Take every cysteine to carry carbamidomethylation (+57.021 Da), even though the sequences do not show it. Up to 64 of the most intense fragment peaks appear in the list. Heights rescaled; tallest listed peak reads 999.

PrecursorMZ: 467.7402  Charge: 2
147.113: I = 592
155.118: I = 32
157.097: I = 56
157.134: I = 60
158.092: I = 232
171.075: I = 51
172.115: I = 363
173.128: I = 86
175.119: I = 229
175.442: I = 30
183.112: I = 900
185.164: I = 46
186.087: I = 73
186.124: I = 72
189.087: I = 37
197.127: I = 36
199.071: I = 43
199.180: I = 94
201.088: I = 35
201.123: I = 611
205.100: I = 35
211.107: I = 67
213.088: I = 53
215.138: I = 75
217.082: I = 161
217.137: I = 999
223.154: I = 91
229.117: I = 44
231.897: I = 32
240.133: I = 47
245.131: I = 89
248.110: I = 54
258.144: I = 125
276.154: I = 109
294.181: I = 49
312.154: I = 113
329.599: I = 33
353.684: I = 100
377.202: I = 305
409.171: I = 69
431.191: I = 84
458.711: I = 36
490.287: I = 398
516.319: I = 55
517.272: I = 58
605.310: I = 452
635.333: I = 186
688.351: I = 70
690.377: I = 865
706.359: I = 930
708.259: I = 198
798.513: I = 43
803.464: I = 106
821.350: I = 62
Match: EVTDLTEK (prob. 99%)
PTMs: none; Molecular formula: C39H67N9O17; Calculated mass: 933.4655 Da; Precursor mass error: +0.4 ppm; Explained intensity: 40%; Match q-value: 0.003; Protein match: Ribosomal RNA-processing protein 12-like conserved domain-containing protein (CELE_Y46E12BL.2, Q965N8); Residues: 847-854; Stretches of unproven order: E1-V2
Explained peaks: 147.113 = y1; 201.123 = a2; 211.107 = b2-H2O; 229.117 = b2; 258.144 = y2-H2O; 276.154 = y2; 312.154 = b3-H2O; 353.684 = y6++; 377.202 = y3; 490.287 = y4; 605.310 = y5; 688.351 = y6-H2O; 706.359 = y6

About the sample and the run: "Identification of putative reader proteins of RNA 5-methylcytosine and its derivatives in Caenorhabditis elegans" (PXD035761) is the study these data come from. The sample was taken from Caenorhabditis elegans. Experimental condition: material: whole worm lysate, RNA bait pulldown; time: gravid adult; medium: NGM plates with E. coli HB101. Digestion of the proteins employed trypsin. Measurements were performed with Q Exactive as the instrument. Multiply charged fragments may be listed at their singly charged m/z, since the data were charge-deconvoluted.